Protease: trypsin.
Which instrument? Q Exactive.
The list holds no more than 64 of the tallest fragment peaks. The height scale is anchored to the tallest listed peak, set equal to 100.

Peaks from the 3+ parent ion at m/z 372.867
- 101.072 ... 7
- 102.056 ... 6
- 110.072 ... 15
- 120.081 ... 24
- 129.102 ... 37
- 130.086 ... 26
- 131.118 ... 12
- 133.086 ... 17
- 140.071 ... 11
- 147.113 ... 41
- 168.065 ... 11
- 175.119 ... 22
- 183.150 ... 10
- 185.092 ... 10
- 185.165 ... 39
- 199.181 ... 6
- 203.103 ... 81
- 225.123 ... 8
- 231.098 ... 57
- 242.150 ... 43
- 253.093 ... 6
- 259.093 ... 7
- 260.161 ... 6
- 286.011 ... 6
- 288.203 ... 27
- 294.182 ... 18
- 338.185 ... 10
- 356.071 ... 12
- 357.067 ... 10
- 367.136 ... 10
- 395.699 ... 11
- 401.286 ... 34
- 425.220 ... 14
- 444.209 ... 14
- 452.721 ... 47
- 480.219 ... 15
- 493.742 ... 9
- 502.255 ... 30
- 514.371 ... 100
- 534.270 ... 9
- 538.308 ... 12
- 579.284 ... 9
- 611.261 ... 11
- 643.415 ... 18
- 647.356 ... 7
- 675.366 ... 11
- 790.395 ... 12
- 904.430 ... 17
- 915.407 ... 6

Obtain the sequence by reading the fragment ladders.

Charge 3+ and m/z 372.867 put the neutral mass of the precursor at 1115.579 Da.

y ions read from the C-terminal end; the starting point is water plus a proton (19.018):
y1 147.113: +128.095 = K
y2 294.182: +147.069 = F
y3 425.220: +131.038 = M
y4 538.308: +113.088 = L/I
y5 675.366: +137.058 = H
y6 790.395: +115.029 = D
y7 904.430: +114.035 = N
Intact peptide (MH+) less the final y ion: 212.16 = a gap that fits L/I + V (order open)

Sequence with mass gaps: [212.16]NDHLMFK. Any L could be I.

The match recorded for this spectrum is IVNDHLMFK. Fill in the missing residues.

212.16 Da is IV, whose residues add up to 212.152.
Total: 1115.580 Da calculated, 1115.579 Da from the precursor.

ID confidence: 99%
Assignments: 110.07: immonium H, 120.08: immonium F, 129.10: y1-H2O, 130.09: y1-NH3, 147.11: y1, 185.17: a2, 294.18: y2, 338.19: y5++, 367.14: internal NDH, 395.70: y6++, 425.22: y3, 444.21: y7-NH3++, 452.72: y7++, 480.22: internal NDHL, 493.74: y8-NH3++, 502.26: y8++, 538.31: y4, 579.28: b5, 675.37: y5, 790.40: y6, 904.43: y7